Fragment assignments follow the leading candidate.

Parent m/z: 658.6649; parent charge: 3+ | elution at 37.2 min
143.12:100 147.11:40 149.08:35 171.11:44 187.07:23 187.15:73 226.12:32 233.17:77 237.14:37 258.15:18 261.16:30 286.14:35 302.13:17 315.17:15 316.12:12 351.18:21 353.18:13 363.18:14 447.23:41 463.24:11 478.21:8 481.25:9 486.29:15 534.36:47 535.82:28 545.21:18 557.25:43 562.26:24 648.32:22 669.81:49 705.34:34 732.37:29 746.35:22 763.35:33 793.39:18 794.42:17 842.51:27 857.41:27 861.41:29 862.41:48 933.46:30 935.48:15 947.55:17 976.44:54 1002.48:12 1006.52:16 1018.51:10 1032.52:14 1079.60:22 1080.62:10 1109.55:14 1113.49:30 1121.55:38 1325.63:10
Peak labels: y1 (147.11), y6 (746.35), y13++ (793.39), b2 (261.16), b8 (1002.48), b14++ (857.41), a2 (233.17)
Assignment: FLQNNDRNILQNNENK
How sure: very likely
Chemical formula: C82H132N28O29
Precursor mass error: +0.7 ppm
Explained intensity: 15%
Cleavages seen: 6 of 15
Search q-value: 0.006
Protein: EF-hand calcium-binding domain-containing protein, putative (PF3D7_1025000, Q8IJF4)
Measured neutral mass: 1972.973 Da

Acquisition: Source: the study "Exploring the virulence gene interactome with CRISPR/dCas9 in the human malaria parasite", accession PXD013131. Sampled organism(s): Plasmodium falciparum 3D7. Experimental condition: strain: 3D7. The peptides result from digestion with trypsin. Fragmentation was carried out by HCD, with Q Exactive HF-X as the instrument.